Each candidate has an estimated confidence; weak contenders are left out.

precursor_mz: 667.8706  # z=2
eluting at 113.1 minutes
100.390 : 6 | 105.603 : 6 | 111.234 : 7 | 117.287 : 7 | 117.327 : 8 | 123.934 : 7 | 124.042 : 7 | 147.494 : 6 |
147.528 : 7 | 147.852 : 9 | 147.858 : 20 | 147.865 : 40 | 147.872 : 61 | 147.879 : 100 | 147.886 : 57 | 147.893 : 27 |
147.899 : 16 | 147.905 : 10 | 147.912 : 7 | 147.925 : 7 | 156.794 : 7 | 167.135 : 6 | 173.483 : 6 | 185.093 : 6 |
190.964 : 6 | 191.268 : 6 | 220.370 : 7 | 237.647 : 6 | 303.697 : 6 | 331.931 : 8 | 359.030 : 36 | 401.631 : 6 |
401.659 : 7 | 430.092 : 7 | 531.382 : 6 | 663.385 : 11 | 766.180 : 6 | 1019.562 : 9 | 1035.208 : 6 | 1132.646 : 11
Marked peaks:
* 663.39 = y5
* 1019.56 = y8
* 1132.65 = y9
* 185.09 = b2-H2O
Rank 1: TTLNELFDLIR - 0.90
PTMs: none
Calculated monoisotopic mass: 1333.7242 Da
Error: +1.9 ppm
Protein match: NAD-dependent epimerase/dehydratase family protein (DVU_0319, Q72F95)
Organism: Nitratidesulfovibrio vulgaris
Observed mass: 1333.727 Da

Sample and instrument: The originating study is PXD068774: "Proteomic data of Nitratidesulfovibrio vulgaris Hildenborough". The sample was obtained from Nitratidesulfovibrio vulgaris str. Hildenborough. Sample conditions: strain: Hildenborough DSM 644; material: whole cell pellet; treatment: no sulfamethoxazole; dose: 0 µM; medium: hydrogen, acetate, sulfate; time: day 31, late stationary phase; extract: tryptic digest of crude extract. The protein sample was treated with trypsin for digestion. Setup: Orbitrap Fusion, HCD.